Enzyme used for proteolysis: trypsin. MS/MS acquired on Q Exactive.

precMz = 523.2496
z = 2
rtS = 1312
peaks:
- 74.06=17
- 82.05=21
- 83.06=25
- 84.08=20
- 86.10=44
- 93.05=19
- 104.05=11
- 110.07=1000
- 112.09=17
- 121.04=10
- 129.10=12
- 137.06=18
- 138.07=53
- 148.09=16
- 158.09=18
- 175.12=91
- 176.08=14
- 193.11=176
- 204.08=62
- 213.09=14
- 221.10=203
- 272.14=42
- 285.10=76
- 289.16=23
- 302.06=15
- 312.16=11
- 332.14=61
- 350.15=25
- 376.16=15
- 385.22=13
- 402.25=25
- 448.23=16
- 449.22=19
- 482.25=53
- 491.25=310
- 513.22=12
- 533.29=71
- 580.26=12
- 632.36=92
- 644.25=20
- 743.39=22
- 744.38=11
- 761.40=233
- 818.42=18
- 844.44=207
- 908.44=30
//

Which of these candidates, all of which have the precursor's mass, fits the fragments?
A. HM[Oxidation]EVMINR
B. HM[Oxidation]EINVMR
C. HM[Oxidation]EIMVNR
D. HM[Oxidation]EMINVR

Choose A, HM[Oxidation]EVMINR. Matching the b and y ions to the spectrum gives 10 for A, 5 for B, 6 for C and 5 for D.

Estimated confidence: high, 99%
Peak annotations:
ion	m/z
y1	175.12
y2	289.16
y3	402.25
y4	533.29
y5	632.36
y6	761.40
y7	908.44
b2	285.10
b4	513.22
b5	644.25
y1-NH3	158.09
y2-NH3	272.14
y3-NH3	385.22
y6-H2O	743.39
y6-NH3	744.38
y7-CH4SO	844.44
b2-CH4SO	221.10
b3-CH4SO	350.15
b4-CH4SO	449.22
b5-CH4SO	580.26
precursor-CH4SO++	491.25
internal M[Oxidation]EV	376.16
immonium L/I	86.10
immonium M	104.05
immonium H	110.07
immonium R-NH3	112.09